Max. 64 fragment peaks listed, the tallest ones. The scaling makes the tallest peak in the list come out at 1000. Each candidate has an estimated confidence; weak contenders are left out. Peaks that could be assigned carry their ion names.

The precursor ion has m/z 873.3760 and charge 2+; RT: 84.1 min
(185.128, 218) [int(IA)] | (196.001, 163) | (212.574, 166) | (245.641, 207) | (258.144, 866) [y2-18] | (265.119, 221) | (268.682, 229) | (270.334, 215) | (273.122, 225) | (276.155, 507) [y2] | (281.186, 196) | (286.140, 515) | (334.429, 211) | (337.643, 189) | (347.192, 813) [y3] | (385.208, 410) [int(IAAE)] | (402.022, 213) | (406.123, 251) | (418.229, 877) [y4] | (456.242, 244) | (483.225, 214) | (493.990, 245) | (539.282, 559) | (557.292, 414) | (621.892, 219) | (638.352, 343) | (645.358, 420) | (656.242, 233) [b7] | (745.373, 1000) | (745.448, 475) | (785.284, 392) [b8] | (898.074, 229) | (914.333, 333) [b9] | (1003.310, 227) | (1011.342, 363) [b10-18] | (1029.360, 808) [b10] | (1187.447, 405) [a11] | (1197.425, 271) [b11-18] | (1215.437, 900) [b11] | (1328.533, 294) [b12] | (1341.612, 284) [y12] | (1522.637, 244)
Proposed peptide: GMTDGGHEEDWIAAEK (0.99)
Modifications: none | Elemental formula: C73H108N20O28S | Backbone bonds with an ion: 9 of 15 | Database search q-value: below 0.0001 | Protein match: DUF2934 domain-containing protein (CT1201, Q8KD53) | Protein positions: 92-107 | Taxon: Chlorobaculum tepidum

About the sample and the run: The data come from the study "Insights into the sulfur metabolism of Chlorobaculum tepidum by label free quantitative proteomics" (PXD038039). This sample is of Chlorobaculum tepidum TLS origin. Conditions of this sample: material: whole cell lysate; time: 40 hours post incubation. Peptides were generated by digestion with trypsin. Peptide fragmentation: HCD.